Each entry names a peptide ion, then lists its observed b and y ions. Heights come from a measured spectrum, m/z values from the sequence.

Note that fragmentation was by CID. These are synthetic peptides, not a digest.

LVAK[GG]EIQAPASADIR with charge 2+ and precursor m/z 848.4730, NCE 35
288.203; 0.21 y2 / 403.230; 0.04 y3 / 474.267; 0.03 y4 / 526.335; 0.09 b4 / 561.299; 0.07 y5 / 632.336; 0.03 y6 / 655.377; 0.12 b5 / 706.878; 0.08 y12++ / 729.389; 1.00 y7 / 742.397; 0.36 y13++
768.461; 0.24 b6 / 791.931; 0.16 y14++ / 800.426; 0.56 y8 / 896.520; 0.22 b7 / 928.485; 0.34 y9 / 967.557; 0.49 b8 / 1041.569; 0.25 y10 / 1064.610; 0.01 b9 / 1135.647; 0.05 b10 / 1170.611; 0.24 y11
1222.679; 0.04 b11 / 1293.716; 0.03 b12 / 1408.743; 0.14 b13 / 1483.786; 0.01 y13 / 1521.827; 0.03 b14

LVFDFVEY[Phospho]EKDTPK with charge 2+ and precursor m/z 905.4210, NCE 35
345.213; 0.10 y3 / 360.228; 0.03 b3 / 460.240; 0.09 y4 / 475.255; 0.14 b4 / 545.229; 0.02 y8++ / 588.335; 0.15 y5 / 594.763; 0.09 y9++ / 622.324; 0.17 b5 / 668.297; 0.15 y10++ / 675.805; 0.02 b10++
717.378; 0.27 y6 / 721.392; 0.13 b6 / 725.811; 0.15 y11++ / 733.318; 0.03 b11++ / 783.842; 0.04 b12++ / 799.345; 1.00 y12++ / 832.368; 0.13 b13++ / 848.879; 0.15 y13++ / 850.435; 0.14 b7 / 960.407; 0.40 y7
1089.450; 0.60 y8 / 1093.464; 0.10 b8 / 1188.518; 0.56 y9 / 1222.507; 0.11 b9 / 1335.587; 0.30 y10 / 1350.602; 0.06 b10 / 1450.614; 0.12 y11 / 1465.629; 0.27 b11 / 1566.676; 0.22 b12 / 1597.682; 0.09 y12
1663.729; 0.02 b13

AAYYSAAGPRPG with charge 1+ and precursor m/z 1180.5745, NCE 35
426.246; 0.05 y4 / 483.267; 0.09 y5 / 554.305; 0.13 y6 / 625.342; 0.09 y7 / 627.277; 0.05 b6 / 698.314; 0.09 b7 / 712.374; 0.02 y8 / 852.389; 0.02 b9 / 875.437; 0.11 y9 / 1008.490; 1.00 b10
1038.500; 0.13 y10 / 1105.542; 0.09 b11 / 1109.537; 0.09 y11

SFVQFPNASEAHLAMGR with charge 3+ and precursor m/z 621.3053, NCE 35
235.108; 0.13 b2 / 334.176; 0.12 b3 / 363.181; 0.02 y3 / 434.218; 0.05 y4 / 462.235; 0.06 b4 / 486.240; 0.02 y9++ / 521.759; 0.06 y10++ / 547.302; 0.03 y5 / 578.780; 0.05 y11++ / 609.303; 0.17 b5
627.306; 0.15 y12++ / 684.361; 0.04 y6 / 700.841; 1.00 y13++ / 755.398; 0.07 y7 / 764.870; 0.73 y14++ / 814.404; 0.40 y15++ / 815.888; 0.11 b15++ / 820.399; 0.02 b7 / 884.441; 0.02 y8 / 971.473; 0.02 y9
1042.510; 0.05 y10

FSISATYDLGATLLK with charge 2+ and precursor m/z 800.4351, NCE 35
235.108; 0.01 b2 / 260.197; 0.04 y2 / 348.192; 0.02 b3 / 373.281; 0.06 y3 / 435.224; 0.06 b4 / 474.329; 0.19 y4 / 506.261; 0.05 b5 / 545.366; 0.14 y5 / 602.387; 0.43 y6 / 607.309; 0.05 b6
626.843; 0.01 y12++ / 683.385; 0.19 y13++ / 715.471; 0.20 y7 / 726.901; 0.02 y14++ / 770.372; 0.04 b7 / 830.498; 0.46 y8 / 885.399; 0.08 b8 / 993.562; 0.72 y9 / 998.483; 0.05 b9 / 1055.504; 0.04 b10
1094.609; 1.00 y10 / 1126.542; 0.04 b11 / 1165.646; 0.39 y11 / 1227.589; 0.03 b12 / 1252.678; 0.53 y12 / 1340.673; 0.02 b13 / 1365.762; 0.06 y13 / 1453.757; 0.06 b14